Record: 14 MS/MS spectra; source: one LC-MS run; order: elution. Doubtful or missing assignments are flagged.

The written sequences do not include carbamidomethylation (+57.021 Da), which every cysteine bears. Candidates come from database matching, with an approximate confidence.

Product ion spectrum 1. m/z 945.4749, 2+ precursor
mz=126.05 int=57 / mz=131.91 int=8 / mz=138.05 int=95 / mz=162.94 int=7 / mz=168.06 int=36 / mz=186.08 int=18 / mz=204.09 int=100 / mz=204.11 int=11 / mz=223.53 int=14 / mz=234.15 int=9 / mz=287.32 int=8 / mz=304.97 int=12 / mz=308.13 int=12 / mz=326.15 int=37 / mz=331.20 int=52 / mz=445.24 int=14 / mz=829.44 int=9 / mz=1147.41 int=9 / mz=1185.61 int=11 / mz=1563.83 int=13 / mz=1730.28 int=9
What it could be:
#1 STHPVTAHGTAPSTVNPSK as its M+1 isotope, good, 90%
Taxon: Mus musculus
Precursor neutral mass: 1888.935 Da (M+1 peak)
Fragment annotation: {"y(2)": 234.15, "y(3)": 331.20, "y(4)": 445.24, "y(8)": 829.44, "y(16)": 1563.83, "b(3)": 326.15, "b(3)-H2O": 308.13}

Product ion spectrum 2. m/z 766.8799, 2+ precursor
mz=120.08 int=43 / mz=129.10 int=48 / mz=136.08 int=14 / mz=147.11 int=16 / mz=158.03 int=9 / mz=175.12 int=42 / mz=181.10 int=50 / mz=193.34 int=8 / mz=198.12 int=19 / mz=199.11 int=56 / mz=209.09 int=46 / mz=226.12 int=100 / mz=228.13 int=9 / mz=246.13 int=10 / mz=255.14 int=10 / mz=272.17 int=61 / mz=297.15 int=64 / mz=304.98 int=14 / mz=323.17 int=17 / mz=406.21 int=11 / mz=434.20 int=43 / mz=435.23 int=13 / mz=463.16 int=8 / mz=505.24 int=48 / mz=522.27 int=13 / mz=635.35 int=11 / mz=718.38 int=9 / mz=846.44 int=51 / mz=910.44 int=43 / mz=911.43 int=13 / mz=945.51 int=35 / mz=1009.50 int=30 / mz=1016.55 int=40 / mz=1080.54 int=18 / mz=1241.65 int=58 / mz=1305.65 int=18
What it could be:
#1 EPPQAVQM[Oxidation]LSYPR as its M+1 isotope, firm, 99%
Taxon: Mus musculus
Precursor neutral mass: 1531.745 Da (M+1 peak)
Fragment annotation: {"y(1)": 175.12, "y(2)": 272.17, "y(3)": 435.23, "y(4)": 522.27, "y(5)": 635.35, "y(7)": 910.44, "y(8)": 1009.50, "y(9)": 1080.54, "y(11)": 1305.65, "y(2)-NH3": 255.14, "y(6)-CH4SO": 718.38, "y(7)-CH4SO": 846.44, "y(8)-CH4SO": 945.51, "y(9)-CH4SO": 1016.55, "y(11)-CH4SO": 1241.65, "b(2)-H2O": 209.09, "b(4)-H2O": 434.20, "b(5)-H2O": 505.24, "a(2)": 199.11, "int PQ-CO": 198.12, "int PQ": 226.12, "int VQ": 228.13, "int PQA": 297.15, "int PPQ": 323.17, "immonium Y": 136.08}

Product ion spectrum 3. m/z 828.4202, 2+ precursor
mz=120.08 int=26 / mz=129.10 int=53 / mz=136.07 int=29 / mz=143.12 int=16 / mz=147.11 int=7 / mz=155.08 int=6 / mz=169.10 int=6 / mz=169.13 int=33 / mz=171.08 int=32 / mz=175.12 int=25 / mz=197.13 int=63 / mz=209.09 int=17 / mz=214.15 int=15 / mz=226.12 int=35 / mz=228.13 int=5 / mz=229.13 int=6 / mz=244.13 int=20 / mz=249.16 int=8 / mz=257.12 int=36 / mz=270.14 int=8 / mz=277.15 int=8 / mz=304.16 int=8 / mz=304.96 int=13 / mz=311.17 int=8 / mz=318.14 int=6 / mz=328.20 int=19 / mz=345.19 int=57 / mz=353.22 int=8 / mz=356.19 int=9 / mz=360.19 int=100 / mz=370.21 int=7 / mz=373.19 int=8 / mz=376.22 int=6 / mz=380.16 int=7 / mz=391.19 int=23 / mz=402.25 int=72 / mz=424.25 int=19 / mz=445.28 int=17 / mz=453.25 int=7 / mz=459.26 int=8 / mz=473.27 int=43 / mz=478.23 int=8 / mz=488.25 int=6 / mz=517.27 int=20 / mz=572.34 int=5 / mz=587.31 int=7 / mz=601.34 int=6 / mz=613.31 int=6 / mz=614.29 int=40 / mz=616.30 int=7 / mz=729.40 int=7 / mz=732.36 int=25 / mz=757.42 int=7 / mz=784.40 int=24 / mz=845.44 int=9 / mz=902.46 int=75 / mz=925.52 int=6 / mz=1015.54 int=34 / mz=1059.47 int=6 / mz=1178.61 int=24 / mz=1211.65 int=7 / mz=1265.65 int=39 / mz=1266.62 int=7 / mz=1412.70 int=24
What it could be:
#1 DKFSYIGLSQN[Deamidated]NLR, firm, 98%
Taxon: Mus musculus
Precursor neutral mass: 1654.826 Da
Fragment annotation: {"y(1)": 175.12, "y(3)": 402.25, "y(4)": 517.27, "y(6)": 732.36, "y(7)": 845.44, "y(8)": 902.46, "y(9)": 1015.54, "y(10)": 1178.61, "y(11)": 1265.65, "y(12)": 1412.70, "b(2)": 244.13, "b(3)": 391.19, "b(4)": 478.23, "b(2)-H2O": 226.12, "b(3)-H2O": 373.19, "immonium F": 120.08, "immonium Y": 136.07}

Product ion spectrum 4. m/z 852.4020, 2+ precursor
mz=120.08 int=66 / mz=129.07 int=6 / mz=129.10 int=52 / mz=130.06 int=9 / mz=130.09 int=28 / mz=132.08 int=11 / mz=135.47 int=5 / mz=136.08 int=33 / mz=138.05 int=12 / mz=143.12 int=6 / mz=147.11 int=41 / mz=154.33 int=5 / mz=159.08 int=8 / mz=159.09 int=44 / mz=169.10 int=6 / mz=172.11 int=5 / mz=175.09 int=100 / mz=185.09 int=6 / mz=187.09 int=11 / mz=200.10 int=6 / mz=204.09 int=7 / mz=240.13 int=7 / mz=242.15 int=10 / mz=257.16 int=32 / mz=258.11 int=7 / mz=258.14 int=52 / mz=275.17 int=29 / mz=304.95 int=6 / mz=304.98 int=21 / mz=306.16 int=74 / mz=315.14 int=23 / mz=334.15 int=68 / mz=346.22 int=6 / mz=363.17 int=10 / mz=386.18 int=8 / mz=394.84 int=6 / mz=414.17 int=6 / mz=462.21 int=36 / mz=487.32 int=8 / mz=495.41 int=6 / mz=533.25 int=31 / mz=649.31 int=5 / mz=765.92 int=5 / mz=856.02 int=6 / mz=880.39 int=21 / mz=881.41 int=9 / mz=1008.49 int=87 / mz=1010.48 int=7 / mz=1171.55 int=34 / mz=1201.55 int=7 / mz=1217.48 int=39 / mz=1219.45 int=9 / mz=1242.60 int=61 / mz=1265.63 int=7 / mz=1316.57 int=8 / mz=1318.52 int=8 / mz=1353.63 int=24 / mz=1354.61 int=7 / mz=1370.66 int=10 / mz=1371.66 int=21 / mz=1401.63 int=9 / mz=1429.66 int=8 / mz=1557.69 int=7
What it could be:
#1 FWQAYPSAEDVLQK and a sodium ion in place of a proton (+21.982 Da), position not fixed by the fragments, good, 90%
Taxon: Mus musculus
Precursor neutral mass: 1702.789 Da
Fragment annotation: {"y(1)": 147.11, "y(2)": 275.17, "y(4)": 487.32, "y(9)": 1008.49, "y(10)": 1171.55, "y(11)": 1242.60, "y(12)": 1370.66, "b(2)": 334.15, "b(3)": 462.21, "b(4)": 533.25, "b(7)": 880.39, "b(10)": 1217.48, "b(11)": 1316.57, "b(13)": 1557.69, "y(1)-H2O": 129.10, "y(1)-NH3": 130.09, "y(2)-H2O": 257.16, "y(2)-NH3": 258.14, "y(12)-NH3": 1353.63, "a(2)": 306.16, "int SA": 159.08, "int QA-CO": 172.11, "int PS": 185.09, "int QA": 200.10, "int LQ": 242.15, "int WQ": 315.14, "int QAY": 363.17, "int WQA": 386.18, "immonium F": 120.08, "immonium Y": 136.08, "immonium W": 159.09}

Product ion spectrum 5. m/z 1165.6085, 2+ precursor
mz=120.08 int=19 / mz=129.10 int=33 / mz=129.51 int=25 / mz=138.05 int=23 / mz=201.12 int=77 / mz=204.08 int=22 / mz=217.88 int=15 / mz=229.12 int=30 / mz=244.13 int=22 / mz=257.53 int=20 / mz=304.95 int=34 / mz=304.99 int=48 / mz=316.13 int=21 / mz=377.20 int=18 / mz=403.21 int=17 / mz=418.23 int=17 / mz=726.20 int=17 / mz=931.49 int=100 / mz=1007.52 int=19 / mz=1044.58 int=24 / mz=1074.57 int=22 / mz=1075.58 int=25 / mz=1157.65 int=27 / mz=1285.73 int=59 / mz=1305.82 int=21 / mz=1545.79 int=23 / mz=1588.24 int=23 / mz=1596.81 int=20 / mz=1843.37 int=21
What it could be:
#1 EVLDKNDMVQLLGPRPFTEK as its M+1 isotope, good, 90%
Taxon: Mus musculus
Precursor neutral mass: 2329.202 Da (M+1 peak)
Fragment annotation: {"y(3)": 377.20, "y(8)": 931.49, "y(9)": 1044.58, "y(10)": 1157.65, "y(11)": 1285.73, "b(2)": 229.12, "y(1)-H2O": 129.10, "a(2)": 201.12, "int DK": 244.13, "immonium F": 120.08}

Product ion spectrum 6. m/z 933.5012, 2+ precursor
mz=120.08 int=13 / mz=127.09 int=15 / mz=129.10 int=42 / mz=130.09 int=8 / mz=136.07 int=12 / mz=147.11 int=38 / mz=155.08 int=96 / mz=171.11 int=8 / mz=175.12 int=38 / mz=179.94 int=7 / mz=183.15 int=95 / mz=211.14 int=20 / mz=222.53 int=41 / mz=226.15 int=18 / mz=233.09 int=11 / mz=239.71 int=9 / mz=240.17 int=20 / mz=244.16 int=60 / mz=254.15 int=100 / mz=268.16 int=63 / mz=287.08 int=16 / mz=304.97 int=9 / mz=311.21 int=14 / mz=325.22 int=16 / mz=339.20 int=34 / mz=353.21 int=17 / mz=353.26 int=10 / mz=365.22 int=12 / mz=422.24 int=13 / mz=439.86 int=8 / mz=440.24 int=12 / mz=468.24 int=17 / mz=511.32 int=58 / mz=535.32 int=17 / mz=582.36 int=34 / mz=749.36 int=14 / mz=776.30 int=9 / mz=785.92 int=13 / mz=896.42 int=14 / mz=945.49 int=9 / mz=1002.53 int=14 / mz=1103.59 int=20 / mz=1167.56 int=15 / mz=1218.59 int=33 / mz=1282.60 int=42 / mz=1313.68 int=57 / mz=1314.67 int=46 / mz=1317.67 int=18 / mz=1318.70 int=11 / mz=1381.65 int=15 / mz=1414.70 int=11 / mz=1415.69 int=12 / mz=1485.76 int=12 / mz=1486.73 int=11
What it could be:
#1 IGPIATPDYIQN[Deamidated]APGLPK, good, 95%
Precursor neutral mass: 1864.988 Da
Fragment annotation: {"y(1)": 147.11, "y(2)": 244.16, "y(5)": 511.32, "y(6)": 582.36, "y(12)": 1313.68, "y(13)": 1414.70, "y(14)": 1485.76, "b(2)": 171.11, "b(3)": 268.16, "y(1)-H2O": 129.10, "y(1)-NH3": 130.09, "y(2)-H2O": 226.15, "b(6)-H2O": 535.32, "a(3)": 240.17, "int GPIA": 339.20, "int PGLP": 365.22, "immonium Y": 136.07}

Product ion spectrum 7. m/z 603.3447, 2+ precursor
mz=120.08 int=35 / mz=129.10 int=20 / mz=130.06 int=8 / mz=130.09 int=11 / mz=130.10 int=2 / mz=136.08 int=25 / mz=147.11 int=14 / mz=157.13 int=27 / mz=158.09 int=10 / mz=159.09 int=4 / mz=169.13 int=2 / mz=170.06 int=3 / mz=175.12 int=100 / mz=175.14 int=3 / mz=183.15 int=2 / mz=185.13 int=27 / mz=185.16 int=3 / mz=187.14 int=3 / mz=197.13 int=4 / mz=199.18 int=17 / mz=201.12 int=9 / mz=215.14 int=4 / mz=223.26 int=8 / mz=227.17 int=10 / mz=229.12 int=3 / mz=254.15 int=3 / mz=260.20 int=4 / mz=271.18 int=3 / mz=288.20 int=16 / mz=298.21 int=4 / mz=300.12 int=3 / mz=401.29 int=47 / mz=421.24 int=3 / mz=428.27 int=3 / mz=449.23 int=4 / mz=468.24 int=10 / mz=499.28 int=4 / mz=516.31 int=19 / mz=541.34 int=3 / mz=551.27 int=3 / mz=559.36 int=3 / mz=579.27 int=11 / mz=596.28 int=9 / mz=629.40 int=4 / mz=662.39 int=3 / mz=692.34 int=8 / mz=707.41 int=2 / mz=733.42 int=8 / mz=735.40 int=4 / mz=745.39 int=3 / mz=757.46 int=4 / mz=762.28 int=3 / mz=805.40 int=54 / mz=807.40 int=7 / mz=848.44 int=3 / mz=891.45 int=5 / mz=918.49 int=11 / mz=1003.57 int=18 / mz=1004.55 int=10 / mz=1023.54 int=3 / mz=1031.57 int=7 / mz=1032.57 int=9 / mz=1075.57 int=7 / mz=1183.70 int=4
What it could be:
#1 LALEQIDLIR and a sodium ion in place of a proton (+21.982 Da), position not fixed by the fragments, good, 90%
Taxon: Mus musculus
Precursor neutral mass: 1204.675 Da
Fragment annotation: {"y(1)": 175.12, "y(2)": 288.20, "y(3)": 401.29, "y(4)": 516.31, "y(5)": 629.40, "y(6)": 757.46, "b(2)": 185.13, "b(3)": 298.21, "b(4)": 449.23, "b(7)": 805.40, "b(8)": 918.49, "b(9)": 1031.57, "y(1)-NH3": 158.09, "y(2)-NH3": 271.18, "y(4)-NH3": 499.28, "y(7)-NH3": 891.45, "y(9)-NH3": 1075.57, "a(2)": 157.13, "a(9)": 1003.57, "int LI-CO": 199.18, "int ID-CO": 201.12, "int LI": 227.17, "int ID": 229.12, "b(9) M+1": 1032.57}

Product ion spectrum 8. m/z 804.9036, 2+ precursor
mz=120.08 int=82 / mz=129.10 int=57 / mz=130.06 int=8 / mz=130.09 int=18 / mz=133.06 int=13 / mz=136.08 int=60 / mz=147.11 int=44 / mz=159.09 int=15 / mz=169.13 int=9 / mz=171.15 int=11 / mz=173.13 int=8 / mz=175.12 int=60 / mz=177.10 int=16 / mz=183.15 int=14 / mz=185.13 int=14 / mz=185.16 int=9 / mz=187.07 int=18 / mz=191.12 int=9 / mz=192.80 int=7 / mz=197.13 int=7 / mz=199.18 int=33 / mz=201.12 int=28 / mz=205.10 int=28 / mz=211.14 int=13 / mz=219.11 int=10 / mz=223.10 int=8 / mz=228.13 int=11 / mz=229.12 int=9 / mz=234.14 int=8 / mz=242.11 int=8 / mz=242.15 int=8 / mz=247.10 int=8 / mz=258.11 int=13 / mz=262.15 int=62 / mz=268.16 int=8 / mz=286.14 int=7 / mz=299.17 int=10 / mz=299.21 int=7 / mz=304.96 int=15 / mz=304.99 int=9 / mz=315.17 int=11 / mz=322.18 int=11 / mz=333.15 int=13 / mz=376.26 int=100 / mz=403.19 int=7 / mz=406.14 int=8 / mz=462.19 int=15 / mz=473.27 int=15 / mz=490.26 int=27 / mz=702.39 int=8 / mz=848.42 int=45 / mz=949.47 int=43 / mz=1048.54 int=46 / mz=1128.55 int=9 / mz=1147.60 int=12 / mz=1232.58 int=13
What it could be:
#1 GFQEVVTPNIFN[Deamidated]SR, fair, 80%
#2 GFQEVVTPN[Deamidated]IFNSR, speculative, 15%
Taxon: Mus musculus
Precursor neutral mass: 1607.793 Da
Fragment annotation, taking the likeliest candidate: {"y(1)": 175.12, "y(2)": 262.15, "y(7)": 848.42, "y(8)": 949.47, "y(9)": 1048.54, "y(10)": 1147.60, "b(2)": 205.10, "b(3)": 333.15, "b(4)": 462.19, "a(2)": 177.10, "immonium F": 120.08}

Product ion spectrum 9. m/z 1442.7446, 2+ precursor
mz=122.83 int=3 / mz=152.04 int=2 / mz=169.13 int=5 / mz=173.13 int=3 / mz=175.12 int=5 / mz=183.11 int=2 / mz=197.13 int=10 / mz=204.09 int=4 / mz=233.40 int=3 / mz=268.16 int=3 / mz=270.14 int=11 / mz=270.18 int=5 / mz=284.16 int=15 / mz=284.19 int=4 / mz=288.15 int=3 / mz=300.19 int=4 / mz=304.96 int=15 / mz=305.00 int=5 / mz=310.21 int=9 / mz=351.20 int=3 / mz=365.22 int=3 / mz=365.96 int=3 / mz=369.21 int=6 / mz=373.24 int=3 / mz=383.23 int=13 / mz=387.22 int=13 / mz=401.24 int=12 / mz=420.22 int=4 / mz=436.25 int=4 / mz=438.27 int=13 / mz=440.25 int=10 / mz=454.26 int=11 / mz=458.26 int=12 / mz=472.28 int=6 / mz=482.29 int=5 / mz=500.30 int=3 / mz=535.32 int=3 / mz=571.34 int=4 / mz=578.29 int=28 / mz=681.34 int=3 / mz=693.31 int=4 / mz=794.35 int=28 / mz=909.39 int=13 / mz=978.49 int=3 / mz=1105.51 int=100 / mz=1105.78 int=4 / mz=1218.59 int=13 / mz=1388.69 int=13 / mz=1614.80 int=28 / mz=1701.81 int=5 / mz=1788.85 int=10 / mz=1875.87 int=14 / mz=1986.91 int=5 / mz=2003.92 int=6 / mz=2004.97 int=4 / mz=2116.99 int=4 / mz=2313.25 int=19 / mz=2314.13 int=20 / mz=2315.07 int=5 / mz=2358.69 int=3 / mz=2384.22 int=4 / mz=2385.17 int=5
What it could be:
#1 LSTVVAPVIQSSSPEGLIPVDTDSASASR as its M+1 isotope, good, 95%
Taxon: Mus musculus
Precursor neutral mass: 2883.475 Da (M+1 peak)
Fragment annotation: {"y(1)": 175.12, "y(4)": 420.22, "y(6)": 578.29, "y(7)": 693.31, "y(8)": 794.35, "y(9)": 909.39, "y(11)": 1105.51, "y(12)": 1218.59, "y(14)": 1388.69, "y(16)": 1614.80, "y(17)": 1701.81, "y(18)": 1788.85, "y(19)": 1875.87, "y(20)": 2003.92, "y(21)": 2116.99, "b(4)": 401.24, "b(5)": 500.30, "b(6)": 571.34, "y(20)-NH3": 1986.91, "b(2)-H2O": 183.11, "b(3)-H2O": 284.16, "b(4)-H2O": 383.23, "b(5)-H2O": 482.29, "a(2)": 173.13, "a(4)": 373.24, "int PV-CO": 169.13, "int PV": 197.13, "int VAP": 268.16, "int STV-H2O": 270.14, "int VVA": 270.18, "int GLI": 284.19, "int STV": 288.15, "int TVV": 300.19, "int PVI": 310.21, "int STVV": 387.22, "int PVIQ": 438.27}

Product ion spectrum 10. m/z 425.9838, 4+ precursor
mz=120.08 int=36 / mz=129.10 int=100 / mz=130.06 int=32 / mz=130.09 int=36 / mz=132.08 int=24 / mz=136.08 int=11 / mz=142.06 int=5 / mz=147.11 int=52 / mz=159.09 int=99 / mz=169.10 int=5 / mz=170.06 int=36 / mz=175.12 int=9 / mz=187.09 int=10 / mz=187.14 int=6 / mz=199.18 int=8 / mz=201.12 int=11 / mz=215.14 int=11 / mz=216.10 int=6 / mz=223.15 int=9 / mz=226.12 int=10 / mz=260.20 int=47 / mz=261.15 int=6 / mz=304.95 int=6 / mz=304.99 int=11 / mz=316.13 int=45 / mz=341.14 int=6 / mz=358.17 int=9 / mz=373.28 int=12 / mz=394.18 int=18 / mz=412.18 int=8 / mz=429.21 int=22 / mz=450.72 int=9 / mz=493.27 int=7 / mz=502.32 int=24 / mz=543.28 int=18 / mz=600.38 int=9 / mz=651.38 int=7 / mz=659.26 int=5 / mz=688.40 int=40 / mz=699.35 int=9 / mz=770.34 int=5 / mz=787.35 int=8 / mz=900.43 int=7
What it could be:
#1 KNN[Deamidated]GKEDLIWEILK, good, 90%
#2 KN[Deamidated]NGKEDLIWEILK, speculative, 5%
Taxon: Mus musculus
Precursor neutral mass: 1699.906 Da
Fragment annotation, taking the likeliest candidate: {"y(1)": 147.11, "y(2)": 260.20, "y(3)": 373.28, "y(3)²⁺": 187.14, "y(4)": 502.32, "y(5)": 688.40, "b(3)": 358.17, "b(7)": 787.35, "b(7)²⁺": 394.18, "b(8)": 900.43, "b(8)²⁺": 450.72, "y(1)-H2O": 129.10, "y(1)-NH3": 130.09, "b(2)-NH3": 226.12, "b(3)-NH3": 341.14, "b(7)-NH3": 770.34, "int WE": 316.13, "int IWE": 429.21, "immonium W": 159.09}

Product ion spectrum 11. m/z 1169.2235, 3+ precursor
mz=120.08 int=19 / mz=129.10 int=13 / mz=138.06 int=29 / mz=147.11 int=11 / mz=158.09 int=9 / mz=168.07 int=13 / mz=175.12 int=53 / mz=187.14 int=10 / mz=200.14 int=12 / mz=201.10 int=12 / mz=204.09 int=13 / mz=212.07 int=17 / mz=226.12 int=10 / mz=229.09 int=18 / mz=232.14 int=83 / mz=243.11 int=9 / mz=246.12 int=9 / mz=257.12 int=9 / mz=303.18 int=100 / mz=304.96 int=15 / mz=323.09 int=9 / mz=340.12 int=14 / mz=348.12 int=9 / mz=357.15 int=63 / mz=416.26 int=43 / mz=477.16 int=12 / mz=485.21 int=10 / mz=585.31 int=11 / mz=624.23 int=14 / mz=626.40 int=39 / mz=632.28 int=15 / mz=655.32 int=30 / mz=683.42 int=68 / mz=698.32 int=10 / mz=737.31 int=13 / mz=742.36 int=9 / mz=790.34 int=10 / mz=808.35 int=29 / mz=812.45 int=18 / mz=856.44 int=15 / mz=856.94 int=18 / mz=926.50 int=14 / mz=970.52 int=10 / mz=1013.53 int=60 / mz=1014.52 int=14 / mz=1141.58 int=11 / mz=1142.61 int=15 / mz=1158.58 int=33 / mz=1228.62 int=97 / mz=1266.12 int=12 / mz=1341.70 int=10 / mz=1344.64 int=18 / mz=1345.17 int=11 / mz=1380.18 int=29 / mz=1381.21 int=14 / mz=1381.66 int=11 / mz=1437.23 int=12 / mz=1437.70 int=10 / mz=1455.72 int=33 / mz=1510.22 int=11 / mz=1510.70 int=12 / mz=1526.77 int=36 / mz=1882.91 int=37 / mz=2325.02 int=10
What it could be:
#1 SMEEFLAVQGSSQDLPMQANLSQSNEGPLLAGR as its M+1 isotope, firm, 98%
Precursor neutral mass: 3504.649 Da (M+1 peak)
Fragment annotation: {"y(1)": 175.12, "y(2)": 232.14, "y(3)": 303.18, "y(4)": 416.26, "y(6)": 626.40, "y(7)": 683.42, "y(8)": 812.45, "y(9)": 926.50, "y(10)": 1013.53, "y(11)": 1141.58, "y(12)": 1228.62, "y(13)": 1341.70, "y(15)": 1526.77, "y(18)": 1882.91, "b(3)": 348.12, "b(4)": 477.16, "b(5)": 624.23, "b(6)": 737.31, "b(7)": 808.35, "y(1)-NH3": 158.09, "b(7)-H2O": 790.34, "int PMQANL": 655.32, "immonium F": 120.08}

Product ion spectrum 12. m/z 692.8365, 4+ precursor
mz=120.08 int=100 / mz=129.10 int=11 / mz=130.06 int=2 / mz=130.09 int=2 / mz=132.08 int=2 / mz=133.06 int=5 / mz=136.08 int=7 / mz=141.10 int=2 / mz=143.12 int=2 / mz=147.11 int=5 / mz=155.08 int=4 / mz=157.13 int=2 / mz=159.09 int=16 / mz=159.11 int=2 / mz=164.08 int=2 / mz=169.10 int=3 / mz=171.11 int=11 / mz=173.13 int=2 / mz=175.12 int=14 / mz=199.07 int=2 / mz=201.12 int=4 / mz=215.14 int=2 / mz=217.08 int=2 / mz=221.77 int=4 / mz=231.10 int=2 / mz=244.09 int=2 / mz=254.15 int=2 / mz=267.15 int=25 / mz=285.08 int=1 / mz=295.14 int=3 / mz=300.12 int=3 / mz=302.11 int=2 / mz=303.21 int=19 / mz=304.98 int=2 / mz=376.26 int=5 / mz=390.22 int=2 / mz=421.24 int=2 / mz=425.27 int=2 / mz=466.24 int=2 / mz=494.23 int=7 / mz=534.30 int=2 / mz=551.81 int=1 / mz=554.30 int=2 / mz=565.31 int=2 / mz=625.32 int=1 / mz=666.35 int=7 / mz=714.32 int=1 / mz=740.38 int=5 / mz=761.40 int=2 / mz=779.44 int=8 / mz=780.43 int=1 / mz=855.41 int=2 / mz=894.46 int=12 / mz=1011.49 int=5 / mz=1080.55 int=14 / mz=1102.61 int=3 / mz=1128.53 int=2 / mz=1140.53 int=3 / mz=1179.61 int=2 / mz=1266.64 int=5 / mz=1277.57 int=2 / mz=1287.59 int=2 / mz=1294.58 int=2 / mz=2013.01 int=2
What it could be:
#1 FFN[Deamidated]GALHPAVSETESVWDLTFDKR as its M+1 isotope, good, 90%
Taxon: Mus musculus
Precursor neutral mass: 2767.317 Da (M+1 peak)
Fragment annotation: {"y(1)": 175.12, "y(2)": 303.21, "y(4)": 565.31, "y(5)": 666.35, "y(6)": 779.44, "y(6)²⁺": 390.22, "y(7)": 894.46, "y(8)": 1080.55, "y(9)": 1179.61, "y(10)": 1266.64, "b(2)": 295.14, "a(2)": 267.15, "int PA-CO": 141.10, "int AV-CO": 143.12, "int PA": 169.10, "int AV": 171.11, "int SE-H2O": 199.07, "int LT": 215.14, "int SE": 217.08, "int ET": 231.10, "int N[Deamidated]GA": 244.09, "int WD": 302.11, "immonium F": 120.08, "immonium W": 159.09}

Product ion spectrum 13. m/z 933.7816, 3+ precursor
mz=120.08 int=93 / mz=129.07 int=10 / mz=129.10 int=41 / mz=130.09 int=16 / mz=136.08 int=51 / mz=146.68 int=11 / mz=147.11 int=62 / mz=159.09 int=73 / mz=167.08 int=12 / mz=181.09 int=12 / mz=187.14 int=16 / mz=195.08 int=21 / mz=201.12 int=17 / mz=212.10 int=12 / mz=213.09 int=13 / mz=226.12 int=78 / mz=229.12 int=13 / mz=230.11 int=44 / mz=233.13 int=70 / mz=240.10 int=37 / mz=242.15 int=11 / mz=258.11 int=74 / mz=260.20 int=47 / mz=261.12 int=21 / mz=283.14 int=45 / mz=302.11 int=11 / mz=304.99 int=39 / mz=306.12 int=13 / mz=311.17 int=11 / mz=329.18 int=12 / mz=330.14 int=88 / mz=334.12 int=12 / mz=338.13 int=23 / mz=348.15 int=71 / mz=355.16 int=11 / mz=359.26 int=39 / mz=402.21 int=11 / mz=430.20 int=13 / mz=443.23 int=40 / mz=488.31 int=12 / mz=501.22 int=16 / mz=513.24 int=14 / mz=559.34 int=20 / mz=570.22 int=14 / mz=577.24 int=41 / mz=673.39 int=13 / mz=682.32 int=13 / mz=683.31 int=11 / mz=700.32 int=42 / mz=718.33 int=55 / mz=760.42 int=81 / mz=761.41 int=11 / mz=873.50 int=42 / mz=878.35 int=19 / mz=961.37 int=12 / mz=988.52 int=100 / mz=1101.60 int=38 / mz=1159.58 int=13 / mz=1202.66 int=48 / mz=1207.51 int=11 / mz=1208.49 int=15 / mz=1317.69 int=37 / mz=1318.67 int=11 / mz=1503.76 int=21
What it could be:
#1 QEPYSLPQGFM[Oxidation]WDTLDLSNAEVLK as its M+2 isotope, firm, 98%
Taxon: Mus musculus
Precursor neutral mass: 2798.323 Da (M+2 peak)
Fragment annotation: {"y(1)": 147.11, "y(2)": 260.20, "y(3)": 359.26, "y(4)": 488.31, "y(5)": 559.34, "y(6)": 673.39, "y(7)": 760.42, "y(8)": 873.50, "y(9)": 988.52, "y(10)": 1101.60, "y(11)": 1202.66, "y(12)": 1317.69, "y(13)": 1503.76, "b(2)": 258.11, "b(3)": 355.16, "b(6)": 718.33, "y(1)-H2O": 129.10, "y(1)-NH3": 130.09, "b(2)-H2O": 240.10, "b(3)-NH3": 338.13, "b(6)-H2O": 700.32, "a(2)": 230.11, "int SL": 201.12, "int PQ": 226.12, "int LD": 229.12, "int PY-CO": 233.13, "int PY": 261.12, "int PQG": 283.14, "int WD": 302.11, "int M[Oxidation]W-CO": 306.12, "int PYS-H2O": 330.14, "int M[Oxidation]W": 334.12, "int PYS": 348.15, "int PQGF": 430.20, "int PQGFM[Oxidation]": 577.24, "immonium F": 120.08, "immonium Y": 136.08, "immonium W": 159.09}

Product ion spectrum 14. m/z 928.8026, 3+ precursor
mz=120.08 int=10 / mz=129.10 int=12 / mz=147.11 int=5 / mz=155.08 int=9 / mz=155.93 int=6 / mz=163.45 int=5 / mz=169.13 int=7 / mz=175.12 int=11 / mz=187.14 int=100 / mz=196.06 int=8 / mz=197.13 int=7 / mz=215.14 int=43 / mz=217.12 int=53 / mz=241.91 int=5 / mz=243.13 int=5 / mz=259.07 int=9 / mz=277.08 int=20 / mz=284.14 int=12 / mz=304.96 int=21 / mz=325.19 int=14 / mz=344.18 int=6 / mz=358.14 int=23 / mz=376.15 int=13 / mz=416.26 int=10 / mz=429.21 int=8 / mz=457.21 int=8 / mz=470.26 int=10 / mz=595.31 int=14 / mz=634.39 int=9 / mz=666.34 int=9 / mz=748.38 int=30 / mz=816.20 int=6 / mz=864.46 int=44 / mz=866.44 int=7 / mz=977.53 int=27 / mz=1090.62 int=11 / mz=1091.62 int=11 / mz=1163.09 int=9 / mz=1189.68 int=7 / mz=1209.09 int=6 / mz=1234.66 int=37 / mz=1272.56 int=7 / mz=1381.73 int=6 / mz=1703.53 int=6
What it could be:
#1 TLEDPWTGSESDKFVLLGYLDQLR as its M+2 isotope, good, 90%
Taxon: Mus musculus
Precursor neutral mass: 2783.386 Da (M+2 peak)
Fragment annotation: {"y(1)": 175.12, "y(3)": 416.26, "y(7)": 864.46, "y(8)": 977.53, "y(9)": 1090.62, "y(10)": 1189.68, "b(2)": 215.14, "b(3)": 344.18, "b(2)-H2O": 197.13, "a(2)": 187.14, "int LE": 243.13, "int PW": 284.14, "int LDQL": 470.26, "immonium F": 120.08, "y(9) M+1": 1091.62}

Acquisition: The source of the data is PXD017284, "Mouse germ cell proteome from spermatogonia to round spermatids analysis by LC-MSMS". The sample was obtained from Mus musculus. Digestion protease: trypsin. Tandem mass spectra were obtained on Q Exactive HF by means of HCD fragmentation.